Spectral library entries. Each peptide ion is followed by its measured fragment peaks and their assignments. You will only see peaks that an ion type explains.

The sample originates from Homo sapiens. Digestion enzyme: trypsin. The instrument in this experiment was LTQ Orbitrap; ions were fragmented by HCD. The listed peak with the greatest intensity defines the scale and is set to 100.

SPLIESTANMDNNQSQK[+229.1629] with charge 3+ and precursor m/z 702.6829
m/z = 104.053, i = 7, ann = imm. M
m/z = 157.097, i = 16, ann = a2
m/z = 183.149, i = 6, ann = internal PL-CO
m/z = 185.092, i = 21, ann = b2
m/z = 186.087, i = 3, ann = internal AN
m/z = 199.181, i = 6, ann = internal LI-CO
m/z = 211.144, i = 10, ann = internal PL
m/z = 227.176, i = 3, ann = internal LI
m/z = 229.093, i = 3, ann = internal NN
m/z = 230.170, i = 22, ann = cleaved tag
m/z = 243.109, i = 3, ann = internal NQ
m/z = 243.134, i = 3, ann = internal IE
m/z = 244.157, i = 3, ann = y2-NH3++
m/z = 246.091, i = 4, ann = internal NM
m/z = 280.166, i = 9, ann = b3-H2O
m/z = 298.176, i = 55, ann = b3
m/z = 324.228, i = 7, ann = internal PLI
m/z = 351.211, i = 7, ann = y4-H2O++
m/z = 361.118, i = 4, ann = internal NMD
m/z = 376.276, i = 70, ann = y1
m/z = 383.266, i = 11, ann = a4
m/z = 393.250, i = 3, ann = b4-H2O
m/z = 411.260, i = 14, ann = b4
m/z = 453.270, i = 7, ann = internal PLIE
m/z = 475.160, i = 3, ann = internal NMDN
m/z = 486.327, i = 4, ann = y2-H2O
m/z = 487.307, i = 20, ann = y2-NH3
m/z = 504.334, i = 53, ann = y2
m/z = 522.293, i = 3, ann = b5-H2O
m/z = 540.303, i = 17, ann = b5
m/z = 573.355, i = 6, ann = y3-H2O
m/z = 574.338, i = 4, ann = y3-NH3
m/z = 591.366, i = 100, ann = y3
m/z = 609.323, i = 4, ann = b6-H2O
m/z = 710.371, i = 5, ann = b7-H2O
m/z = 719.425, i = 16, ann = y4
m/z = 781.408, i = 7, ann = b8-H2O
m/z = 799.418, i = 8, ann = b8
m/z = 816.440, i = 5, ann = y5-NH3
m/z = 833.469, i = 5, ann = y5
m/z = 895.447, i = 3, ann = b9-H2O
m/z = 896.441, i = 5, ann = b9-NH3
m/z = 913.462, i = 9, ann = b9
m/z = 930.484, i = 6, ann = y6-NH3
m/z = 947.513, i = 4, ann = y6
m/z = 1044.500, i = 3, ann = b10
m/z = 1045.509, i = 7, ann = y7-NH3
m/z = 1062.539, i = 3, ann = y7
m/z = 1159.526, i = 3, ann = b11
Conf.: 99%

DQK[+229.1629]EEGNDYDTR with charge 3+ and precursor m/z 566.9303
m/z = 102.055, i = 7, ann = imm. E
m/z = 136.075, i = 5, ann = imm. Y
m/z = 158.092, i = 4, ann = y1-NH3
m/z = 175.119, i = 12, ann = y1
m/z = 187.071, i = 3, ann = internal EG
m/z = 230.171, i = 6, ann = cleaved tag
m/z = 259.140, i = 4, ann = y2-NH3
m/z = 276.166, i = 100, ann = y2
m/z = 292.666, i = 6, ann = b3-NH3++
m/z = 356.695, i = 20, ann = b4-H2O++
m/z = 365.700, i = 13, ann = b4++
m/z = 391.194, i = 9, ann = y3
m/z = 430.222, i = 4, ann = b5++
m/z = 458.734, i = 3, ann = b6++
m/z = 554.256, i = 17, ann = y4
m/z = 573.266, i = 6, ann = b8++
m/z = 601.351, i = 16, ann = b3
m/z = 669.283, i = 17, ann = y5
m/z = 703.805, i = 2, ann = b10-NH3++
m/z = 712.310, i = 10, ann = b10++
m/z = 730.391, i = 6, ann = b4
m/z = 783.323, i = 8, ann = y6
m/z = 840.347, i = 26, ann = y7
m/z = 859.436, i = 3, ann = b5
m/z = 951.380, i = 4, ann = y8-H2O
m/z = 969.392, i = 16, ann = y8
m/z = 1080.423, i = 4, ann = y9-H2O
m/z = 1098.433, i = 7, ann = y9
Conf.: 99%

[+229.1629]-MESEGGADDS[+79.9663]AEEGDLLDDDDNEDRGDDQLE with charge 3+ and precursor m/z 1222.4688
m/z = 102.055, i = 9, ann = imm. E
m/z = 148.060, i = 21, ann = y1
m/z = 230.170, i = 23, ann = cleaved tag
m/z = 241.081, i = 12, ann = internal EE-H2O
m/z = 244.093, i = 11, ann = internal NE
m/z = 259.092, i = 10, ann = internal EE
m/z = 261.144, i = 32, ann = y2
m/z = 286.139, i = 12, ann = internal GDL
m/z = 302.098, i = 24, ann = internal ADD
m/z = 361.210, i = 26, ann = b1
m/z = 490.252, i = 43, ann = b2
m/z = 577.283, i = 27, ann = b3
m/z = 678.334, i = 8, ann = a4
m/z = 706.329, i = 85, ann = b4
m/z = 763.348, i = 48, ann = b5
m/z = 820.369, i = 66, ann = b6
m/z = 832.380, i = 37, ann = y7
m/z = 863.412, i = 21, ann = a7
m/z = 891.407, i = 90, ann = b7
m/z = 947.401, i = 12, ann = y8
m/z = 1006.432, i = 100, ann = b8
m/z = 1076.450, i = 8, ann = y9
m/z = 1121.455, i = 40, ann = b9
m/z = 1190.483, i = 58, ann = y10
m/z = 1261.515, i = 49, ann = b11-H3PO4
m/z = 1305.515, i = 21, ann = y11
m/z = 1390.558, i = 10, ann = b12-H3PO4
m/z = 1420.548, i = 8, ann = y12
m/z = 1488.547, i = 9, ann = b12
m/z = 1535.564, i = 9, ann = y13
m/z = 1650.598, i = 20, ann = y14
Conf.: 99%

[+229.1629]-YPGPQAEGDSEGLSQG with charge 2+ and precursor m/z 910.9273
m/z = 102.054, i = 13, ann = imm. E
m/z = 186.087, i = 34, ann = y2-H2O
m/z = 187.071, i = 36, ann = y2-NH3
m/z = 204.097, i = 24, ann = y2
m/z = 230.170, i = 51, ann = cleaved tag
m/z = 274.104, i = 44, ann = y3-NH3
m/z = 291.129, i = 29, ann = y3
m/z = 365.238, i = 31, ann = a1
m/z = 380.193, i = 14, ann = internal PGPQ
m/z = 393.233, i = 100, ann = b1
m/z = 451.231, i = 12, ann = internal PGPQA
m/z = 519.312, i = 16, ann = a3
m/z = 547.306, i = 34, ann = b3
m/z = 580.270, i = 13, ann = internal PGPQAE
m/z = 772.417, i = 60, ann = b5
m/z = 843.455, i = 56, ann = b6
m/z = 972.497, i = 50, ann = b7
m/z = 1144.540, i = 40, ann = b9
m/z = 1231.576, i = 13, ann = b10
m/z = 1360.614, i = 17, ann = b11
m/z = 1417.640, i = 35, ann = b12
Conf.: 99%